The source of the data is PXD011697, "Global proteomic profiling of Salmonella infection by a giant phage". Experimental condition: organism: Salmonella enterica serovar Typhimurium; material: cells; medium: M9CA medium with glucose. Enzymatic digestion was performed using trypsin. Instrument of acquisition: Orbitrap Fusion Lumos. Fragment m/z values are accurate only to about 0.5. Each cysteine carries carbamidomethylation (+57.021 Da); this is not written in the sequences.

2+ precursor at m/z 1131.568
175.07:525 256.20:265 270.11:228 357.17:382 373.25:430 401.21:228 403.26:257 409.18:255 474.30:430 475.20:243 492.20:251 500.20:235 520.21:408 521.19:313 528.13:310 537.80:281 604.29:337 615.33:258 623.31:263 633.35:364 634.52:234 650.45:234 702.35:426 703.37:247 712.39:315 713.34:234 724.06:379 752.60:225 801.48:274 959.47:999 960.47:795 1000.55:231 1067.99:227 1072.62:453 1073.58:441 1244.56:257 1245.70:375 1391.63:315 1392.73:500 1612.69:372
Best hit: GTDYTIGYFTALGTVVEAIDR
Conf.: high
Elemental formula: C102H156N24O34; Explained intensity: 43%; Bond coverage: 9 of 20; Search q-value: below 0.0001; Measured neutral mass: 2261.121 Da
Assigned peaks: 175.07 y1 | 403.26 y3 | 474.30 y4 | 702.35 y6 | 801.48 y7 | 959.47 y9 | 1072.62 y10 | 1244.56 y12 | 1391.63 y13 | 256.20 b3-H2O | 520.21 b5-H2O | 633.35 b6-H2O | 1000.55 b9-H2O | 409.18 a4 | 623.31 a6 | 703.37 y6 13C